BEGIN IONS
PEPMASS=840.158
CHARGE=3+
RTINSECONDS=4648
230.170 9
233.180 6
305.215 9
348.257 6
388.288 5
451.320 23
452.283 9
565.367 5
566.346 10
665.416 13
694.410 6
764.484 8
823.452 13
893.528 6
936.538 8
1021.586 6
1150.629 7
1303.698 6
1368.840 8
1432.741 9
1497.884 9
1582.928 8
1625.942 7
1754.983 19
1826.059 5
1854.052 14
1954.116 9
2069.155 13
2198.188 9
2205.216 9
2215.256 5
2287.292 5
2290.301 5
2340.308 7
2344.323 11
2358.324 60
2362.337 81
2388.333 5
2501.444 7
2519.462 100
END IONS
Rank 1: [+304.2071]-FLEEIK[+304.2071]EQEVVDK[+304.2071] (prob. 99%)
Chemical formula: C96[13C]21H191N19[15N]6O34
Bonds covered: 12 of 12
Species: Rattus norvegicus
Precursor neutral mass: 2517.452 Da
Matched peaks: {"whole tag": 305.215, "y1": 451.320, "b1": 452.283, "b2": 565.367, "y2": 566.346, "y3": 665.416, "b3": 694.410, "y4": 764.484, "b4": 823.452, "y5": 893.528, "b5": 936.538, "y6": 1021.586, "y7": 1150.629, "b6": 1368.840, "b7": 1497.884, "y8": 1582.928, "b8": 1625.942, "b9": 1754.983, "a10": 1826.059, "b10": 1854.052, "y11": 1954.116}

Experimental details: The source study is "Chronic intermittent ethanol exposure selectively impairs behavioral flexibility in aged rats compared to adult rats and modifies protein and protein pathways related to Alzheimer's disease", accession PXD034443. Species: Rattus norvegicus. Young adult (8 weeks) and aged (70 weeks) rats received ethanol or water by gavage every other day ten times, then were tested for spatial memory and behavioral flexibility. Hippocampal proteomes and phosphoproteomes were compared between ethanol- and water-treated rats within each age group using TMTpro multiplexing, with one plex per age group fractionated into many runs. Conditions of this sample: material: hippocampus; time: aged (70 weeks old at start); tmt mix: ethanol gavage and water gavage rats; fraction: 1. Enzymatic digestion was performed using trypsin. Run on Q Exactive HF.